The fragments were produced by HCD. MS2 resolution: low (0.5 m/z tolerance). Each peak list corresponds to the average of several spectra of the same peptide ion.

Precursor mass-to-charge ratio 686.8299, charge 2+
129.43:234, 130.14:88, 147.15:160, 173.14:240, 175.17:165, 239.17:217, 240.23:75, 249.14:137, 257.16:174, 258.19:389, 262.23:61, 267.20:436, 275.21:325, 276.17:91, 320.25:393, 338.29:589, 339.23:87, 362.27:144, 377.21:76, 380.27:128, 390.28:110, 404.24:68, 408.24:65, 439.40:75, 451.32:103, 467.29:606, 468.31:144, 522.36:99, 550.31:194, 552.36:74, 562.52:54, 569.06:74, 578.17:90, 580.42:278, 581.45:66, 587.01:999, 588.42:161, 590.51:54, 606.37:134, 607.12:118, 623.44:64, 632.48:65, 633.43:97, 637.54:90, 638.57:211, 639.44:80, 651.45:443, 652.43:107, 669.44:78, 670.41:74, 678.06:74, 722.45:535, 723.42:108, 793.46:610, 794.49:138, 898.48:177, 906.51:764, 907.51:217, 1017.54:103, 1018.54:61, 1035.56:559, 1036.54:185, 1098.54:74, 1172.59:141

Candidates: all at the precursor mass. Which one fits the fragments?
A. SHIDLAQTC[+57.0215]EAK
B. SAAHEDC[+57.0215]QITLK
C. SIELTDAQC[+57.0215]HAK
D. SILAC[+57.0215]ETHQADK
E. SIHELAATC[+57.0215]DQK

E, which is SIHELAATC[+57.0215]DQK.

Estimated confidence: 99%
Ion assignments:
| m/z | ion |
|---|---|
| 147.15 | y1 |
| 275.21 | y2 |
| 390.28 | y3 |
| 550.31 | y4 |
| 793.46 | y7 |
| 906.51 | y8 |
| 1035.56 | y9 |
| 1172.59 | y10 |
| 587.01 | y10^2+ |
| 338.29 | b3 |
| 467.29 | b4 |
| 580.42 | b5 |
| 1098.54 | b10 |
| 130.14 | y1-NH3 |
| 257.16 | y2-H2O |
| 258.19 | y2-NH3 |
| 1017.54 | y9-H2O |
| 320.25 | b3-H2O |
| 562.52 | b5-H2O |
| 633.43 | b6-H2O |
| 173.14 | a2 |
| 439.40 | a4 |
| 552.36 | a5 |
| 623.44 | a6 |
| 651.45 | b6 or y5 |
| 722.45 | y6 or b7 |
| 678.06 | precursor-H2O^2+ |
| 468.31 | b4 isotope |
| 581.45 | b5 isotope |
| 794.49 | y7 isotope |
| 907.51 | y8 isotope |
| 1036.54 | y9 isotope |